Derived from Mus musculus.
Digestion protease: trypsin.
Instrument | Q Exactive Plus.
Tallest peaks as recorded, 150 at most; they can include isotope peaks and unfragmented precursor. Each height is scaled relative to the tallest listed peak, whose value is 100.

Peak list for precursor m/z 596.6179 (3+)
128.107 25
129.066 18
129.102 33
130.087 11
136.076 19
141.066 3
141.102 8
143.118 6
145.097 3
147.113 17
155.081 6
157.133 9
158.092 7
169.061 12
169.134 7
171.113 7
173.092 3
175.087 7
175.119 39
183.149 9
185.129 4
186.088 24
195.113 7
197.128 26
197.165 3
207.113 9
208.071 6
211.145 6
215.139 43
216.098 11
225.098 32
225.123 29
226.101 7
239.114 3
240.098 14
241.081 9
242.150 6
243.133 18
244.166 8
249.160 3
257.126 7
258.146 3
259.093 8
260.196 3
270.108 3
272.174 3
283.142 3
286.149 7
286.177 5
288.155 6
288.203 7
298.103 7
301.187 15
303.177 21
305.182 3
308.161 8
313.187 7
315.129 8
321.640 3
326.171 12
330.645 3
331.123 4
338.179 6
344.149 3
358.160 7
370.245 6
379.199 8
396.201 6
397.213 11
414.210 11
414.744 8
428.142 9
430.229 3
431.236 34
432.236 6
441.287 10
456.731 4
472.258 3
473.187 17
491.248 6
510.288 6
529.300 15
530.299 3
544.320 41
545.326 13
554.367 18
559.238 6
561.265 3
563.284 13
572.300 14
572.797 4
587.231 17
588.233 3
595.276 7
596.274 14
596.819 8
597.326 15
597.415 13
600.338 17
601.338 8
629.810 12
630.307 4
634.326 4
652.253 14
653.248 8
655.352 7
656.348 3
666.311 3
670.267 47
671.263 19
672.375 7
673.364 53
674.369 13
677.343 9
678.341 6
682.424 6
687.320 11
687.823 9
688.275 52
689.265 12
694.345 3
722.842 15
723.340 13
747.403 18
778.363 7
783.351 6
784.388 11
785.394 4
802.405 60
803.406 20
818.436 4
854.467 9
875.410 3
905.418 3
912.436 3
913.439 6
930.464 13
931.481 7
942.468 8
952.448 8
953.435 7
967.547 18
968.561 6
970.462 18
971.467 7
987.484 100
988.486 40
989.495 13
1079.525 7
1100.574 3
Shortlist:
- (+42.01)-LSDDNTIGQEEIQQR | very likely
Molecular formula: C72H118N22O31 | Matched intensity: 51% | Cleavages seen: 13 of 14 | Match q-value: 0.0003 | From protein: Spectrin alpha chain, non-erythrocytic 1 (Sptan1, P16546) | Precursor neutral mass: 1786.832 Da
Fragment annotation:
175.119 → y1
303.177 → y2
431.236 → y3
544.320 → y4
673.364 → y5
802.405 → y6
930.464 → y7
987.484 → y8
1100.574 → y9
243.133 → b2
358.160 → b3
473.187 → b4
587.231 → b5
688.275 → b6
158.092 → y1-NH3
286.149 → y2-NH3
414.210 → y3-NH3
655.352 → y5-H2O
784.388 → y6-H2O
913.439 → y7-NH3
456.731 → y7-H2O(2+)
970.462 → y8-NH3
225.123 → b2-H2O
670.267 → b6-H2O
783.351 → b7-H2O
128.107 → a1
215.139 → a2
559.238 → a5
143.118 → int IG-CO
171.113 → int IG
186.088 → int GQ
216.098 → int NT
241.081 → int EE-H2O
242.150 → int IQ
257.126 → int QQ
259.093 → int EE
315.129 → int GQE
331.123 → int DNT
432.236 → y3 isotope
545.326 → y4 isotope
588.233 → b5 isotope
674.369 → y5 isotope
785.394 → y6-H2O isotope
803.406 → y6 isotope
971.467 → y8-NH3 isotope
988.486 → y8 isotope
989.495 → y8 2nd isotope